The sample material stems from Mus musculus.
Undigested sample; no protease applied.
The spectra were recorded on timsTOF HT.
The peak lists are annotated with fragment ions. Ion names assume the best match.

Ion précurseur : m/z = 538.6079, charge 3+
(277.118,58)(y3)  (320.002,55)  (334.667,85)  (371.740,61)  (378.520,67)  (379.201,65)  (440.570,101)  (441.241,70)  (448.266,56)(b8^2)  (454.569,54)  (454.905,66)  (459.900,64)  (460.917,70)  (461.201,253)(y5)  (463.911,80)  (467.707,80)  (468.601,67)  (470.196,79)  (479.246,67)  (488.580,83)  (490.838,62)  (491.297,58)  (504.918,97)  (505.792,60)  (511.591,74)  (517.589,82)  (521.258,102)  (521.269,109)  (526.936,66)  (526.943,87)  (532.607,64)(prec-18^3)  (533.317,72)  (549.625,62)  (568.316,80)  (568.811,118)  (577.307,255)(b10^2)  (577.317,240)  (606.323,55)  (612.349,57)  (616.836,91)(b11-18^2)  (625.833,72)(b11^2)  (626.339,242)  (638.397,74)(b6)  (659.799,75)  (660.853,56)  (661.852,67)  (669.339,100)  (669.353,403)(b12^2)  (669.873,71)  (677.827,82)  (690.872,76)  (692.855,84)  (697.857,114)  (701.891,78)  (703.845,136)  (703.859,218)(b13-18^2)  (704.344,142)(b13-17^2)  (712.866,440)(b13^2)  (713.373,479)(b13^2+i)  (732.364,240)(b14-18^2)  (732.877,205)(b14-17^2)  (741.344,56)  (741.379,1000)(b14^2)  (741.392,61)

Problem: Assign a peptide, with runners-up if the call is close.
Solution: PRKKGAAWEEPSSGN
How sure: very high

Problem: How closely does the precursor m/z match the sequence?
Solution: +3.8 ppm, based on a calculated m/z of 538.6059.

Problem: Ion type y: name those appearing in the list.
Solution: y3 and y5.

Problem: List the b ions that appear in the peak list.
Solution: b6, b8, b10, b11, b12, b13 and b14.

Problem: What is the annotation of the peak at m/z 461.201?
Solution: m/z 461.201, ion y5, the last 5 residues (PSSGN), charge 1+.